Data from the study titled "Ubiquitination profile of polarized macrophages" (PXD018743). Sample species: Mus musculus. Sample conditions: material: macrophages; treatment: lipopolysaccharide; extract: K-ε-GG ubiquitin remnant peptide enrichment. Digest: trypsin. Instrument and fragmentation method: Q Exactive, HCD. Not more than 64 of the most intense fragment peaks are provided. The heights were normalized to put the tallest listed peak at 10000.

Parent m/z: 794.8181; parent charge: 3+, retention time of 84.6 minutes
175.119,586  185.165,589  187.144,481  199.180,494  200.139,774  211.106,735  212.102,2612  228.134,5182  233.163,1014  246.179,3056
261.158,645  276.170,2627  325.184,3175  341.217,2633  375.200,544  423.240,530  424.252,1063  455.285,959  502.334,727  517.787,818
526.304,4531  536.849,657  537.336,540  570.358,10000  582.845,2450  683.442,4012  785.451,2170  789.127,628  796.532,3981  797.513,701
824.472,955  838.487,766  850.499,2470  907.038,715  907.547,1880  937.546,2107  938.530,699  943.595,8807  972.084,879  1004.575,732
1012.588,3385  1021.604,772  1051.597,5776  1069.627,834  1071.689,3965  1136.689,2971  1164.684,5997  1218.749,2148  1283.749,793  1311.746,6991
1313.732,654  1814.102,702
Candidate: LNLVQRNVNIFKFIIPNIVK
Probability: 0.99
Molecular formula: C113H188N30O26
Calculated mass: 2381.4311 Da
Precursor mass error: +0.6 ppm
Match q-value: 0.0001
Source protein: L-lactate dehydrogenase A chain (Ldha, P06151)
Residues: 107-126
Order not fixed by the main ion series: L1-N2, Q5-N7, P16-N17, V19-K20
Explained peaks: a2 (200.139) | b2-NH3 (211.106) | int. PN (212.102) | b2 (228.134) | int. IF-CO (233.163) | y2 (246.179) | int. IF (261.158) | int. FK (276.170) | int. IPN (325.184) | b3 (341.217) | int. NIF (375.200) | int. FKF (423.240) | int. PNIV (424.252) | int. KFII (502.334) | b9-NH3++ (517.787) | b9++ (526.304) | y5 (570.358) | b10++ (582.845) | y6 (683.442) | b13-NH3++ (785.451) | parent-NH3+++ (789.127) | y7 (796.532) | b7 (838.487) | b14++ (850.499) | b15++ (907.038) | b8 (937.546) | y8 (943.595) | y16++ (972.084) | b17++ (1012.588) | y17++ (1021.604) | b9 (1051.597) | y18-NH3++ (1069.627) | y9 (1071.689) | a10 (1136.689) | b10 (1164.684) | y10 (1218.749) | a11 (1283.749) | b11 (1311.746)